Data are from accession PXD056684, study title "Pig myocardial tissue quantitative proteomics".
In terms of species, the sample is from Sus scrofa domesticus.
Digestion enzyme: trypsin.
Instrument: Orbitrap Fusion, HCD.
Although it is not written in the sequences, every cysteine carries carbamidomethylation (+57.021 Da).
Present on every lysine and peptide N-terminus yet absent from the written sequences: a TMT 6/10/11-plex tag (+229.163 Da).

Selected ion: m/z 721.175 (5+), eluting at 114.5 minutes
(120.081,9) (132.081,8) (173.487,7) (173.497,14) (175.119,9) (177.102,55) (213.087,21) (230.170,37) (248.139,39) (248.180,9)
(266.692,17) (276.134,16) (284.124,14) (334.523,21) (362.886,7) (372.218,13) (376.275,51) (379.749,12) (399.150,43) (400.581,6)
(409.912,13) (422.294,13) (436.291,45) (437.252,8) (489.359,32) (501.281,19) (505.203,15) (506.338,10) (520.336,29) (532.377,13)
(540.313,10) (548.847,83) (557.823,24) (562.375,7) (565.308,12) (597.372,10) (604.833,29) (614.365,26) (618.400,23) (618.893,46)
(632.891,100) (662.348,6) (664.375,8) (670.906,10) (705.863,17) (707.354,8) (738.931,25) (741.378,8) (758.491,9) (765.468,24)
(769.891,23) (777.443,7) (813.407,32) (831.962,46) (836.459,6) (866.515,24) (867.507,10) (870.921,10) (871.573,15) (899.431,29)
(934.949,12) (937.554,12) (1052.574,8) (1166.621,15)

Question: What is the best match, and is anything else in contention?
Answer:
1. GNKIPAGPAPDADAAGDSGASDEWVFDRK	confident

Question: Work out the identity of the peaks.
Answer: 120.08 [imm(F)] | 213.09 [internal PD] | 230.17 [cleaved tag] | 266.69 [y2 2+] | 284.12 [internal APD] | 376.28 [y1] | 379.75 [b3 2+] | 399.15 [internal PDAD] | 436.29 [b4 2+] | 520.34 [b6 2+] | 532.38 [y2] | 540.31 [y6 2+] | 548.85 [b7 2+] | 597.37 [b8 2+] | 604.83 [y7 2+] | 632.89 [b9 2+] | 662.35 [y8 2+] | 705.86 [y9 2+] | 738.93 [b11 2+] | 741.38 [y10 2+] | 758.49 [b3] | 769.89 [y11 2+] | 777.44 [y4-NH3] | 813.41 [y12 2+] | 831.96 [b13 2+] | 870.92 [y13 2+] | 871.57 [b4] | 899.43 [y14 2+] | 934.95 [y15 2+]

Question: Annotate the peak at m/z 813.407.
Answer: Identity of m/z 813.407: y12 2+ - the last 12 residues (SGASDEWVFDRK), charge 2+.

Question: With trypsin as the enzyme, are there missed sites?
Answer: The count is 2, after K3 and R28.